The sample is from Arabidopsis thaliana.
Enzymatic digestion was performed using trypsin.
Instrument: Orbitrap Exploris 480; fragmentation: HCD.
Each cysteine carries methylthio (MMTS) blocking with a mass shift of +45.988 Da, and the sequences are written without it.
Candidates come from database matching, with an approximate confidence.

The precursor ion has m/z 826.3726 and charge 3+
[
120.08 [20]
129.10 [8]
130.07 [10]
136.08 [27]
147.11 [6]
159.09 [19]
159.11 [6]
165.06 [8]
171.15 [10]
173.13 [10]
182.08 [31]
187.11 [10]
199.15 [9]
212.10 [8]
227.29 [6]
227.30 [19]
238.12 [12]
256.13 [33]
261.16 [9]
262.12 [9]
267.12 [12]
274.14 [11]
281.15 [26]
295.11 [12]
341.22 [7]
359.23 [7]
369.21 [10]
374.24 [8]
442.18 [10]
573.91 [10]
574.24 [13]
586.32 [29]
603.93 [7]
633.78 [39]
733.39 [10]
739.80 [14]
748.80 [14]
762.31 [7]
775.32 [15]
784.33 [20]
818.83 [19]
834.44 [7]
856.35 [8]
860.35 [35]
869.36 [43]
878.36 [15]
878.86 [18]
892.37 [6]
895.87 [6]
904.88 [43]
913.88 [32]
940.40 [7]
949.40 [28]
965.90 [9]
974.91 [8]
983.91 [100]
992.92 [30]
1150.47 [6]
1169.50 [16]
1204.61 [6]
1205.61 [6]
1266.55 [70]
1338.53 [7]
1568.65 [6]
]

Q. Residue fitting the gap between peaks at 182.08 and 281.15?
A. Observed 99.07, residue mass 99.07, matched to valine (V).

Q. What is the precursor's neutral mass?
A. Taking the proton mass 1.00728 off the m/z and then multiplying by 3 gives 2476.096 Da.

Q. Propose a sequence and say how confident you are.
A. MYFLTAHHCGMGTASTAASIVVY 0.99

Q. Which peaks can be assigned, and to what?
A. 120.08 = imm. F | 136.08 = imm. Y | 171.15 = internal VV-CO | 182.08 = y1 | 199.15 = internal VV | 267.12 = a2 | 281.15 = y2 | 295.11 = b2 | 442.18 = b3 | 739.80 = b13-H2O++ | 748.80 = b13++ | 775.32 = b14-H2O++ | 784.33 = b14++ | 818.83 = b15-H2O++ | 869.36 = b16-H2O++ | 878.36 = b16++ | 878.86 = b16++ isotope | 904.88 = b17-H2O++ | 913.88 = b17++ | 940.40 = b18-H2O++ | 949.40 = b18++ | 983.91 = b19-H2O++ | 992.92 = b19++ | 1150.47 = b9 | 1338.53 = b11